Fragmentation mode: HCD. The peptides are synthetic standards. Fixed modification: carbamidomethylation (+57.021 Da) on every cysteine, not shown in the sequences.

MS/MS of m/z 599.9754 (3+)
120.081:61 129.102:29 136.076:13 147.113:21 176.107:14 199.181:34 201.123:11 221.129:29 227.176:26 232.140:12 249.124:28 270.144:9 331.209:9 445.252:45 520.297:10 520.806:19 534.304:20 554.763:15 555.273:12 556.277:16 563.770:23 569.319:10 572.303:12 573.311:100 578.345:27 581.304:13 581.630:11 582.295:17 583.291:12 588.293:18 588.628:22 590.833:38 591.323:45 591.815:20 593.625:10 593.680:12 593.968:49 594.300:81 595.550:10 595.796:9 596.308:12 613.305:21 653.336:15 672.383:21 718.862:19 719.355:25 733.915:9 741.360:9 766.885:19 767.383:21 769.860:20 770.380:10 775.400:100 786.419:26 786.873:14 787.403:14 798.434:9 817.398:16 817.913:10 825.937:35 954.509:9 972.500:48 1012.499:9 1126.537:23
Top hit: FTLMRDFTNVQNVGR [99%]
PTMs: none
Theoretical neutral mass: 1796.8992 Da
Intensity explained: 50%
Backbone bonds with an ion: 9 of 14
Order not fixed by the main ion series: F1-T2, R5-T8, G14-R15
Ions assigned:
120.081 61 imm. F
129.102 29 none
136.076 13 none
147.113 21 none
176.107 14 none
199.181 34 none
201.123 11 none
221.129 29 a2
227.176 26 none
232.140 12 y2
249.124 28 b2
270.144 9 none
331.209 9 y3
445.252 45 y4
520.297 10 none
520.806 19 none
534.304 20 none
554.763 15 b9-18^2
555.273 12 none
556.277 16 y5-17
563.770 23 b9^2
569.319 10 none
572.303 12 none
573.311 100 y5
578.345 27 none
581.304 13 none
581.630 11 none
582.295 17 none
583.291 12 none
588.293 18 none
588.628 22 none
590.833 38 none
591.323 45 none
591.815 20 none
593.625 10 none
593.680 12 none
593.968 49 p-18^3
594.300 81 p-17^3
595.550 10 none
595.796 9 none
596.308 12 none
613.305 21 b10^2
653.336 15 y11^2
672.383 21 y6
718.862 19 y12^2
719.355 25 none
733.915 9 none
741.360 9 none
766.885 19 y13-17^2
767.383 21 y13-17^2 13C
769.860 20 none
770.380 10 none
775.400 100 y13^2
786.419 26 y7
786.873 14 none
787.403 14 none
798.434 9 none
817.398 16 none
817.913 10 none
825.937 35 none
954.509 9 none
972.500 48 none
1012.499 9 b8
1126.537 23 b9